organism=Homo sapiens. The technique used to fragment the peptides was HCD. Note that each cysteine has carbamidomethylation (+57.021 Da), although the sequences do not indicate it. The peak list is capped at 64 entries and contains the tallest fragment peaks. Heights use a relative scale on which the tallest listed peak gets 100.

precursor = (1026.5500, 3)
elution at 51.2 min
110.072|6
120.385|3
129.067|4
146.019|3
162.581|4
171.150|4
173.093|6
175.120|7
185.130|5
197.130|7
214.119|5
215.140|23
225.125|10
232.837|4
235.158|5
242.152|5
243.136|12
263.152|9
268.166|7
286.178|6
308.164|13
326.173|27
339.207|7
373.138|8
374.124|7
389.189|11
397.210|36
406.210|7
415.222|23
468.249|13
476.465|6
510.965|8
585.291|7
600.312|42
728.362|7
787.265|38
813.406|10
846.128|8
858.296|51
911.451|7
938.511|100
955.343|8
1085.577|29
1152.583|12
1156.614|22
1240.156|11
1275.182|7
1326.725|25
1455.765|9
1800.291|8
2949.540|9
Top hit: [+43.0058]-VKTEISVESKHQTLQGLAFPLQPEAQR [high]
Modifications: carbamylation on the N-terminus
Matched intensity: 36%
Backbone bonds with an ion: 7 of 26
Species: Homo sapiens
Precursor neutral mass: 3076.628 Da
Fragment ions: 938.511 y8, 600.312 y5, 1085.577 y9, 1326.725 y12, 1156.614 y10, 468.249 LQPE internal, 728.362 y6, 175.120 y1, 110.072 immonium H, 242.152 GLA internal